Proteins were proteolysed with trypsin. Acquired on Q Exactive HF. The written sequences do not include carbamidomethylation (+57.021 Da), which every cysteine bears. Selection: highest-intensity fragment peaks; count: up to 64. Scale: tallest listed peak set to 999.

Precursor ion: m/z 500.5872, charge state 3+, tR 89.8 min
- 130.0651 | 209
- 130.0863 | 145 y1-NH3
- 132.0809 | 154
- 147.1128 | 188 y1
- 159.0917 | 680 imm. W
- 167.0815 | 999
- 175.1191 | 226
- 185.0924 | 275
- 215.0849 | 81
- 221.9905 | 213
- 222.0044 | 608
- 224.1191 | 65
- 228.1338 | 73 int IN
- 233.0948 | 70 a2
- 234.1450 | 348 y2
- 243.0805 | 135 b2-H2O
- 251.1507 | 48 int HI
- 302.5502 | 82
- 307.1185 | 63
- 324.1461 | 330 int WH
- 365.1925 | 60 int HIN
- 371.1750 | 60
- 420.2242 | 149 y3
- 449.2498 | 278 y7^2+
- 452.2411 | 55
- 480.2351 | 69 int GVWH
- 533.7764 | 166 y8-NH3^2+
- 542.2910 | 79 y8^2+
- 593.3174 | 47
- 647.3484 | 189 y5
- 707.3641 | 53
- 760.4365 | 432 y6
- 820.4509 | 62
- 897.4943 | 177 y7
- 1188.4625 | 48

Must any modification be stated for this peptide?
No, none.

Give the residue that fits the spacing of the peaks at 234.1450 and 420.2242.
The separation is 186.0792, consistent with tryptophan (W) at residue mass 186.0793.

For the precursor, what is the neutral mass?
M = (m/z − 1.00728) × 3 = 1498.740 Da.

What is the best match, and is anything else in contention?
EMGVWHINLWSK - 0.99

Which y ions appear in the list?
y1, y2, y3, y5, y6, y7 and y8.